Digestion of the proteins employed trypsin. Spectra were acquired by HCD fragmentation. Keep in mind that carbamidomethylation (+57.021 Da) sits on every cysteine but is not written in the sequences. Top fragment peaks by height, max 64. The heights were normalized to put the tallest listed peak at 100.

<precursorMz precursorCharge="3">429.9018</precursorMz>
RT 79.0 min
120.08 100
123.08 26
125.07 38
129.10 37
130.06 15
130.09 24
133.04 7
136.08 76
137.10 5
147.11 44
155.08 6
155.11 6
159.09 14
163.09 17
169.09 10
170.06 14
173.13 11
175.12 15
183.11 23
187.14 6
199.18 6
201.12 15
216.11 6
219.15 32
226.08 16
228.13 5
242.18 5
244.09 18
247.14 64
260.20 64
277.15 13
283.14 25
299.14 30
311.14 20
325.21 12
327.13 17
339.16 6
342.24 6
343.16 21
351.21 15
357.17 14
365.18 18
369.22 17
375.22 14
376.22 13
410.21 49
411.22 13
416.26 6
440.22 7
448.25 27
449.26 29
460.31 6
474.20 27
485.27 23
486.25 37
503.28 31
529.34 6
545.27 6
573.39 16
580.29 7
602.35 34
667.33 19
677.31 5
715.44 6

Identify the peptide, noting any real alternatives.
VFYYLVQDLK
Posterior probability: 0.99

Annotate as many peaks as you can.
  147.11 y(1)
  260.20 y(2)
  375.22 y(3)
  503.28 y(4)
  602.35 y(5)
  715.44 y(6)
  247.14 b(2)
  410.21 b(3)
  129.10 y(1)-H2O
  130.09 y(1)-NH3
  242.18 y(2)-H2O
  485.27 y(4)-H2O
  486.25 y(4)-NH3
  219.15 a(2)
  228.13 internal VQ
  244.09 internal QD
  277.15 internal YL
  283.14 internal FY-CO
  299.14 internal YY-CO
  311.14 internal FY
  327.13 internal YY
  343.16 internal VQD
  357.17 internal QDL
  376.22 internal YLV
  440.22 internal YYL
  474.20 internal FYY
  120.08 imm F
  136.08 imm Y

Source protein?
Protein mago nashi homolog 2 (MAGOHB, Q96A72), residues 123 to 132; it is shared, with other genes numbering 1.

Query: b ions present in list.
b2 and b3.

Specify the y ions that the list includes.
y1, y2, y3, y4, y5 and y6.